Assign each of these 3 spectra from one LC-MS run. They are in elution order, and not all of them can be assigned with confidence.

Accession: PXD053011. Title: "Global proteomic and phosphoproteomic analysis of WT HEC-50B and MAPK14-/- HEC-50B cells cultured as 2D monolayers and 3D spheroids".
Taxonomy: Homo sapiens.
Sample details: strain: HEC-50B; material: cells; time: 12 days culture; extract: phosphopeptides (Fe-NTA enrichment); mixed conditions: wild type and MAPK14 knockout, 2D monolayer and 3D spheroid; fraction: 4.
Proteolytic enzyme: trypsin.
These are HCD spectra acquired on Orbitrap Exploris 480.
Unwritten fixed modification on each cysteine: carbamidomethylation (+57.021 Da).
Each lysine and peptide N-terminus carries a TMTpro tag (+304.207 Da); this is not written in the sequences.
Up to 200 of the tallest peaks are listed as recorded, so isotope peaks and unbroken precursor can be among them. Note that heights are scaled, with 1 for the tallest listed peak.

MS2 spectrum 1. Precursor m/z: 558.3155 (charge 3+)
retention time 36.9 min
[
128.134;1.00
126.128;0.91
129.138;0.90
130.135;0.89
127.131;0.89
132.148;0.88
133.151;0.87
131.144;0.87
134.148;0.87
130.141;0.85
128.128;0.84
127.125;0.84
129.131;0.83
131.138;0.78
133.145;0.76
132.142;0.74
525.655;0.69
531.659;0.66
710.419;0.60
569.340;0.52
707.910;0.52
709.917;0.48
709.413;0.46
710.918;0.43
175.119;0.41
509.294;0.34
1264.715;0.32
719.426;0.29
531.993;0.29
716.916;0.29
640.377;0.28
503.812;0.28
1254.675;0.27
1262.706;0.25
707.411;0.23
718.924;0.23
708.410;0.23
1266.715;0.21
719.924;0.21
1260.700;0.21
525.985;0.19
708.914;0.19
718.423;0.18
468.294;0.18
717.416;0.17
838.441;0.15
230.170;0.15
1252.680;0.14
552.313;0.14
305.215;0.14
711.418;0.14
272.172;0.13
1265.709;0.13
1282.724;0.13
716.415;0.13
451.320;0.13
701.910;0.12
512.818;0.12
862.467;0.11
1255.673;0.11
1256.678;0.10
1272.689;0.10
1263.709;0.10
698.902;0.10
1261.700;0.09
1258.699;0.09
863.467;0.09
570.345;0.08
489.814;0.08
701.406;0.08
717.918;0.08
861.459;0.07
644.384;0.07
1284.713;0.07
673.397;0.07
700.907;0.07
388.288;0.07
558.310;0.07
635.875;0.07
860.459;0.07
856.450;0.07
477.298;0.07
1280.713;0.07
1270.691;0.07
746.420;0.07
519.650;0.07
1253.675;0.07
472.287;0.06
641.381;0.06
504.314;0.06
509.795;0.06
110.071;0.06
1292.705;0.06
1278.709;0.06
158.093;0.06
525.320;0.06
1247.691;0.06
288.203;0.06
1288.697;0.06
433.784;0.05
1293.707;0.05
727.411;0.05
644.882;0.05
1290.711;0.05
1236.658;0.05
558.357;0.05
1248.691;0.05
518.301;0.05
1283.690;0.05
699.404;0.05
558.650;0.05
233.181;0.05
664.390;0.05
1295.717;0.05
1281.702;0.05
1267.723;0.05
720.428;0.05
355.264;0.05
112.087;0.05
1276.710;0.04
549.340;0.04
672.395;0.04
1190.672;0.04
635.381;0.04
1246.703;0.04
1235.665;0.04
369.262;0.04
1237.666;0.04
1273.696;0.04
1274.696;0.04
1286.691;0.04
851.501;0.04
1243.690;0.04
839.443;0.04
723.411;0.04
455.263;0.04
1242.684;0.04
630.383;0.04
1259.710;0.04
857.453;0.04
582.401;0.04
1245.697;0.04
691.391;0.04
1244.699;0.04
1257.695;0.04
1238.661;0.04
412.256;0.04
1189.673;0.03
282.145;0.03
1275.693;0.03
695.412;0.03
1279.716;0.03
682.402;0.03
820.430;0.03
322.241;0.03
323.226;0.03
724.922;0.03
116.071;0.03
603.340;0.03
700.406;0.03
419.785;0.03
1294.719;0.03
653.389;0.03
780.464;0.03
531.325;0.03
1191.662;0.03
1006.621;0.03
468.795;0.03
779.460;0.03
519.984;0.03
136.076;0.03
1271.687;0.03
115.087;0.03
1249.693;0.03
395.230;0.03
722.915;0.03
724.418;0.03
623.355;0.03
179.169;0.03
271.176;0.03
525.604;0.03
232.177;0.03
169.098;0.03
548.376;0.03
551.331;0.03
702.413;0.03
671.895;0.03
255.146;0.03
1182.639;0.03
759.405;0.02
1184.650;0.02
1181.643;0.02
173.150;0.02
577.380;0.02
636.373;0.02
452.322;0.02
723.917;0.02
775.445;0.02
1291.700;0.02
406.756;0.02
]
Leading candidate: KES(ph)APPSLR
Probability: 0.95
Mods: phosphorylation on S3 | Precursor mass error: +2.4 ppm | Bonds covered: 7 of 8 | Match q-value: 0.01 | Precursor neutral mass: 1671.925 Da
Peak assignments: 175.119 y(1)+, 288.203 y(2)+, 472.287 y(4)+, 569.340 y(5)+, 640.377 y(6)+, 369.262 b(1)++, 433.784 b(2)++, 158.093 y(1)-NH3+, 271.176 y(2)-NH3+, 455.263 y(4)-NH3+, 551.331 y(5)-H2O+, 623.355 y(6)-NH3+, 838.441 y(8)-H3PO4+, 468.294 b(3)-H3PO4++, 1006.621 b(4)-H3PO4+, 503.812 b(4)-H3PO4++, 644.384 b(7)-H3PO4++, 525.655 precursor-H3PO4+++, 552.313 precursor-H2O+++, 558.310 precursor+++, 282.145 int. PPS, 395.230 int. PPSL, 112.087 imm R-NH3, 305.215 cleaved tag, 126.128 reporter, 127.125 reporter, 127.131 reporter, 128.128 reporter, 128.134 reporter, 129.131 reporter, 129.138 reporter, 130.135 reporter, 130.141 reporter, 131.138 reporter, 131.144 reporter, 132.142 reporter, 132.148 reporter, 133.145 reporter, 133.151 reporter, 134.148 reporter, 468.795 b(3)-H3PO4++ isotope, 504.314 b(4)-H3PO4++ isotope, 525.985 precursor-H3PO4+++ isotope, 570.345 y(5)+ isotope, 641.381 y(6)+ isotope, 644.882 b(7)-H3PO4++ isotope, 839.443 y(8)-H3PO4+ isotope

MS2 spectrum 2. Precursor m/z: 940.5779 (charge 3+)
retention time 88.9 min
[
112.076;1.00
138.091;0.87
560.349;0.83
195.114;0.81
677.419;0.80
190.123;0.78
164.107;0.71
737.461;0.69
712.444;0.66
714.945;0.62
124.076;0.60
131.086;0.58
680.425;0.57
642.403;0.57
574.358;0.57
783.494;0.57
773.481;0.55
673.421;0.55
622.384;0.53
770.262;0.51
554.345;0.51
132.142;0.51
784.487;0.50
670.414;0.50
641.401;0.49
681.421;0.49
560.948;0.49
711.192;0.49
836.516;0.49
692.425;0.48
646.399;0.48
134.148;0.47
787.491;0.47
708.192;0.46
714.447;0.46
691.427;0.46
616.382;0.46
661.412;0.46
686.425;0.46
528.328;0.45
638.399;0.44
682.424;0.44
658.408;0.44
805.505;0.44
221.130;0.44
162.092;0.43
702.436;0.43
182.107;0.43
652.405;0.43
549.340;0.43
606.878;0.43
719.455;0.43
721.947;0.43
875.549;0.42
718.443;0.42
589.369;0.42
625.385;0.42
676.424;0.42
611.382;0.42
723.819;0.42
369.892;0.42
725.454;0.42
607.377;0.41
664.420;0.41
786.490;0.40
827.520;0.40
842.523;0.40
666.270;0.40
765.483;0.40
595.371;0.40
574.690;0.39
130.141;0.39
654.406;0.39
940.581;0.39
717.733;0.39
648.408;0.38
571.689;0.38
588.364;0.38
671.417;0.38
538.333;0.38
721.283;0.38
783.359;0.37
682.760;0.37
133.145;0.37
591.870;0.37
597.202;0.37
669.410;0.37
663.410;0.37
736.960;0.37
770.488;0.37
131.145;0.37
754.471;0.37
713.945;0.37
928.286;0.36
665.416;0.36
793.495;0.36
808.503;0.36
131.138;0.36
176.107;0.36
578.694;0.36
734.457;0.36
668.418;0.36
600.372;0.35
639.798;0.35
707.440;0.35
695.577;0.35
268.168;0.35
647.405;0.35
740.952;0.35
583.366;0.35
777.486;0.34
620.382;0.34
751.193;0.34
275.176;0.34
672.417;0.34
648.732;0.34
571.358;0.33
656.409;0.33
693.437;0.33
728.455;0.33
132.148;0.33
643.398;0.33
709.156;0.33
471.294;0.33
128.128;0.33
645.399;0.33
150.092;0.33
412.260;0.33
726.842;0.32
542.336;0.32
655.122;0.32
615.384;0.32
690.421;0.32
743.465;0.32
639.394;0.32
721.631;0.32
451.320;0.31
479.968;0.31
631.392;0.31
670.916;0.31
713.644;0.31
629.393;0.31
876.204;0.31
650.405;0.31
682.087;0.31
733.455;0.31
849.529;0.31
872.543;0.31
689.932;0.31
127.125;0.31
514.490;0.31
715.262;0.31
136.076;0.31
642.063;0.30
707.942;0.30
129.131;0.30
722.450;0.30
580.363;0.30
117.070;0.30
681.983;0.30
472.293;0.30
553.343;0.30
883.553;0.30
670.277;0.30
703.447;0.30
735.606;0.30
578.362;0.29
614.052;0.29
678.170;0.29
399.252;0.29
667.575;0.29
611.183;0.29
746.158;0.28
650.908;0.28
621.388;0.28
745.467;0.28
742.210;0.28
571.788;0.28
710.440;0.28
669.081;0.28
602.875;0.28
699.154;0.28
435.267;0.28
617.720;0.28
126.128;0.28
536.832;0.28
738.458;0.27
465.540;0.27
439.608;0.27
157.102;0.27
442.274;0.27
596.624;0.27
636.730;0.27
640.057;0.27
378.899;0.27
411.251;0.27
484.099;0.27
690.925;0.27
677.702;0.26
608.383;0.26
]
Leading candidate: LVEPVGRPSILKEDNLK
Probability: 0.25
Precursor neutral mass: 2818.712 Da
Peak assignments: 451.320 y(1)+, 734.457 y(7)++, 646.399 b(3)+, 743.465 b(4)+, 842.523 b(5)+, 528.328 b(7)++, 620.382 b(9)++, 733.455 b(11)++, 661.412 y(3)-NH3+, 725.454 b(4)-H2O+, 126.128 reporter, 127.125 reporter, 128.128 reporter, 129.131 reporter, 130.141 reporter, 131.138 reporter, 131.145 reporter, 132.142 reporter, 132.148 reporter, 133.145 reporter, 134.148 reporter, 647.405 b(3)+ isotope

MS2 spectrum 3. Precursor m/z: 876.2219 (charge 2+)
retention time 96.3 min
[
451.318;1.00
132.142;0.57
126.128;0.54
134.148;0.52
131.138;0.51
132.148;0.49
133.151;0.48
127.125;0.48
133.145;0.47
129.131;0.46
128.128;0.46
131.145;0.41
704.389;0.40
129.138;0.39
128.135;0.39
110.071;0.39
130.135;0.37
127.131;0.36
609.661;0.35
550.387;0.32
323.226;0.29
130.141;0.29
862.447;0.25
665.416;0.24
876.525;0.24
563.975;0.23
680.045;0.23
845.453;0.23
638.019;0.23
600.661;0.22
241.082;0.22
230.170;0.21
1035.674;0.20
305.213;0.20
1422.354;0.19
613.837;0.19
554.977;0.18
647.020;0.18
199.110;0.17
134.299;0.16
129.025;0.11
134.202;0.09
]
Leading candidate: unassigned
Precursor neutral mass: 1750.429 Da